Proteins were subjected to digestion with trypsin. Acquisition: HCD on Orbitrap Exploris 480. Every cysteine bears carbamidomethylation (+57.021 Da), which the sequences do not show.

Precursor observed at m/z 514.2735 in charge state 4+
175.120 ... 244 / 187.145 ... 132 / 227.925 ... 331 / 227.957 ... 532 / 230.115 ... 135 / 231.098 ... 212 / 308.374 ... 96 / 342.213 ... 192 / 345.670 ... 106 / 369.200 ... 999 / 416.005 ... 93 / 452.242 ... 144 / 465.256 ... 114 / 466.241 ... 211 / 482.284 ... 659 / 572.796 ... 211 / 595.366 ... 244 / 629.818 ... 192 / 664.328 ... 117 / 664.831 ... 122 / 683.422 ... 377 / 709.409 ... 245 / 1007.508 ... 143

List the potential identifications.
GATLSHHNIVNNSNLIGHR, 0.99

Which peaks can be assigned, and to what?
175.120 y1
369.200 y3
482.284 y4
595.366 y5
709.409 y6
230.115 b3
466.241 b9^2
572.796 b11^2
629.818 b12^2
465.256 y4-NH3
1007.508 y9-NH3
664.328 b13-H2O^2
664.831 b13-NH3^2

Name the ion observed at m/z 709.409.
m/z 709.409 is identified as y6, representing the last 6 residues (NLIGHR), charge 1+.

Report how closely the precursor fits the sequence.
The calculated value is m/z 514.2714, and the resulting error is +4.0 ppm.